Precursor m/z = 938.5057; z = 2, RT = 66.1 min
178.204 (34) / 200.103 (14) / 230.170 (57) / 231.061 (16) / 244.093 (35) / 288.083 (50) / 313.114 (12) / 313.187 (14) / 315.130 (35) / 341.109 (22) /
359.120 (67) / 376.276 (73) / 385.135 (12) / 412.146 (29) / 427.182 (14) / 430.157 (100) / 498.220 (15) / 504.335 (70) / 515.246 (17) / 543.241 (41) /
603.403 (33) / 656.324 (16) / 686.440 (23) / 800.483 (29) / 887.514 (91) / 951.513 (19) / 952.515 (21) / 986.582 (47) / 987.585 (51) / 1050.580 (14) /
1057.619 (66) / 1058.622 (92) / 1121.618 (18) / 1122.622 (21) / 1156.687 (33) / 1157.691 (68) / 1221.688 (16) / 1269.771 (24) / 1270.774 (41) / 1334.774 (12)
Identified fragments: 376.276 -> y1 +K[TMT6plex]; 504.335 -> y2 +Q; 603.403 -> y3 +V; 951.513 -> y6 +SNM[Oxidation]; 1050.580 -> y7 +V; 1121.618 -> y8 +A; 231.061 -> b2 +DD; 288.083 -> b3 +G; 359.120 -> b4 +A; 430.157 -> b5 +A; 543.241 -> b6 +I; 656.324 -> b7 +L; 686.440 -> y4-CH4SO; 800.483 -> y5-CH4SO; 887.514 -> y6-CH4SO; 986.582 -> y7-CH4SO; 1057.619 -> y8-CH4SO; 1156.687 -> y9-CH4SO; 1269.771 -> y10-CH4SO; 341.109 -> b4-H2O; 412.146 -> b5-H2O; 515.246 -> a6; 200.103 -> internal-GAA; 244.093 -> internal-DGA; 313.187 -> internal-GAAI; 315.130 -> internal-DGAA; 230.170 -> tag ion; 952.515 -> y6 iso1; 987.585 -> y7-CH4SO iso1; 1122.622 -> y8 iso1
Putative IDs: {"DDGAAILVAVSNM[Oxidation]VQK[TMT6plex]": "99%"}
Theoretical neutral mass: 1874.9975 Da; Precursor error: -0.3 ppm; Share of listed intensity explained: 78%; Observed mass: 1874.997 Da; Order taken from the database: S11-M13

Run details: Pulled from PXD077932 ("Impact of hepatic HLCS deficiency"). Sample: Mus musculus. Recorded for this sample: run type: fraction series; material: liver; genotype: Hlcs floxed; time: 24 h fasted; tmt mix: eGFP-injected control and iCre-injected Hlcs liver knockout; fraction: 13. Proteins were proteolysed with trypsin. Precursors were fragmented using HCD; instrument: Orbitrap Fusion Lumos.